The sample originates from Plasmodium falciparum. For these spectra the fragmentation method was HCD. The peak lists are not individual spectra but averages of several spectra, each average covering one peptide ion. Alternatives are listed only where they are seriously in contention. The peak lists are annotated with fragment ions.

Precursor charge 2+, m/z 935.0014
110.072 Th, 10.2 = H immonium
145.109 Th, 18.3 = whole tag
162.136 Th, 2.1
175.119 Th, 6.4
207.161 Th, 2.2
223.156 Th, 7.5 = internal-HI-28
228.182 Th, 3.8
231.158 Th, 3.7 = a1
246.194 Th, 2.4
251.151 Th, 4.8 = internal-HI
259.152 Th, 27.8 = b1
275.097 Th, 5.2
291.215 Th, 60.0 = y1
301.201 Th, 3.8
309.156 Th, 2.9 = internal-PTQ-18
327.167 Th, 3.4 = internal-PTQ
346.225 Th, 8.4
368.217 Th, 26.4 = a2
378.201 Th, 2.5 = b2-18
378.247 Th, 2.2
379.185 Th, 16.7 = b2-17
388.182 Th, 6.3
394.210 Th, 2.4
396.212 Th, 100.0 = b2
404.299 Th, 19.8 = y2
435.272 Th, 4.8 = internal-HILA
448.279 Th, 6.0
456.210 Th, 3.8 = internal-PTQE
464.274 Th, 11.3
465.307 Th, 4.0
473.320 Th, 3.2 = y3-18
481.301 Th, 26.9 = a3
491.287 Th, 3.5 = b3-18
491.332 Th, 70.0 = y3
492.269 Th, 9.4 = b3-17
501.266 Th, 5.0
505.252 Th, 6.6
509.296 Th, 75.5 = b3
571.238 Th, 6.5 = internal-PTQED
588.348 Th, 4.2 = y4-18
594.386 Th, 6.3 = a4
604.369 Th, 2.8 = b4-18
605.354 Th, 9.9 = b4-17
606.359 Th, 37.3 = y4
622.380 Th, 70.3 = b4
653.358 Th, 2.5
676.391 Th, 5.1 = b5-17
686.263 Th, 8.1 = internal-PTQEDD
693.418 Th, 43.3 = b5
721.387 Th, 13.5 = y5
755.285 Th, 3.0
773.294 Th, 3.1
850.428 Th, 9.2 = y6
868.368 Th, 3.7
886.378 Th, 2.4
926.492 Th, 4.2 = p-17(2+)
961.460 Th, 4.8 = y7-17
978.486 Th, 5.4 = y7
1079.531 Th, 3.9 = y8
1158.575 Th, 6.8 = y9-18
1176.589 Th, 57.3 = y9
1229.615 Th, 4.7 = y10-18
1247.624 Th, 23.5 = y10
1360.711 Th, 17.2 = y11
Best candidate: (itraq4)-NHILAPTQEDDSIK(itraq4) - 0.99
Modifications: an iTRAQ 4-plex tag on the N-terminus and an iTRAQ 4-plex tag on K14
Chemical formula: C75[13C]6H133N21[15N]2O27
Theoretical neutral mass: 1867.9883 Da
Bond coverage: 13 of 13
Stretches of unproven order: none